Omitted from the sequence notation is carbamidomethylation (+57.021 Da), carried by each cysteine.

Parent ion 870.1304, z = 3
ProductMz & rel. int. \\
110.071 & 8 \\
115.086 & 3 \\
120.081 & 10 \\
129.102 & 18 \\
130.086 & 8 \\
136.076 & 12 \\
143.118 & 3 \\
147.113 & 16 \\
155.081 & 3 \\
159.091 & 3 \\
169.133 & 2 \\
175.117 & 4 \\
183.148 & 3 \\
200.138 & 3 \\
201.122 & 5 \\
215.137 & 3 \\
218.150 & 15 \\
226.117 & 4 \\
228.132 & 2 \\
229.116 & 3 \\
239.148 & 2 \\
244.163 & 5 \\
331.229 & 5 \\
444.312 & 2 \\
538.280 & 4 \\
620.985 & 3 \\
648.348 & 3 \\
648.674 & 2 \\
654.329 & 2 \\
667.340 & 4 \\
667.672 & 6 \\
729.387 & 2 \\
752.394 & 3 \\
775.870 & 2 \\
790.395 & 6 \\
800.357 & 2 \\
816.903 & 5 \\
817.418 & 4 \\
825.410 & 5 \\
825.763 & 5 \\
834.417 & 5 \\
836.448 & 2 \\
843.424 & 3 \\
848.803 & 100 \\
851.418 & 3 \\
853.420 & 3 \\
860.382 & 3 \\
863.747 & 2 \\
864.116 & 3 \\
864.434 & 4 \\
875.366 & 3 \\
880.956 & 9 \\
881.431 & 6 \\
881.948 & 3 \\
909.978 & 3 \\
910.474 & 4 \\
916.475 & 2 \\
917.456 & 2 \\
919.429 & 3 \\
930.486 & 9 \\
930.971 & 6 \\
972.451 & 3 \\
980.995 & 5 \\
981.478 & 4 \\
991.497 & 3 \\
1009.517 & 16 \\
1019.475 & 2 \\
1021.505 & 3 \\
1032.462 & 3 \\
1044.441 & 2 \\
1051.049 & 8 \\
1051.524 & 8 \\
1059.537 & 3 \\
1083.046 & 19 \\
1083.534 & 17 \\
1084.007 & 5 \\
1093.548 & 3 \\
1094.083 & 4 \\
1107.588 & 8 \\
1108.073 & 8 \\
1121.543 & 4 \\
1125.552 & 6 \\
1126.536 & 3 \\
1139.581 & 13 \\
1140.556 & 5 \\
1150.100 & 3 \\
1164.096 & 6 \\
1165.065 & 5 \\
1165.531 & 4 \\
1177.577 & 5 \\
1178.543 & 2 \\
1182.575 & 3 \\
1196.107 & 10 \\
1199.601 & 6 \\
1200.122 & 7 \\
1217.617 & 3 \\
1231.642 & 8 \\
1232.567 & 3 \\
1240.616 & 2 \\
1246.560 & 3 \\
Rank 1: VRYLEEERPFAIEQVTGM(ox)LLAK (near certain)
PTMs: oxidation on M18
Calculated mass: 2607.3731 Da
Error: -1.4 ppm
Bonds covered: 11 of 21
Measured neutral mass: 2607.369 Da
Peaks accounted for: 120.08 -> b2-NH3++, 129.10 -> y1-H2O, 130.09 -> y1-NH3, 136.08 -> Imm-Y, 147.11 -> y1, 200.14 -> y2-H2O, 201.12 -> y2-NH3, 218.15 -> y2, 239.15 -> b2-NH3, 331.23 -> y3, 444.31 -> y4, 538.28 -> b8++, 752.39 -> b12++, 790.40 -> b6, 848.80 -> prec-CH4SO+++, 864.12 -> prec-H2O+++, 880.96 -> b14++, 909.98 -> y16++, 910.47 -> y16++ isotope, 930.49 -> b15++, 981.00 -> b16++, 1009.52 -> b17++, 1083.05 -> b18++, 1139.58 -> b19++, 1196.11 -> b20++, 1231.64 -> b21++

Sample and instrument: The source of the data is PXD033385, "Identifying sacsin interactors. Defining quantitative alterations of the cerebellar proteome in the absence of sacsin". Species listed for the study: Homo sapiens and Mus musculus. Sample details: strain: C57BL/6; material: cerebellum; genotype: Sacs knockout; extract: whole tissue lysate (8 M urea); method: Orbitrap Exploris 480. The peptides come from proteins digested with trypsin. The technique used to fragment the peptides was HCD.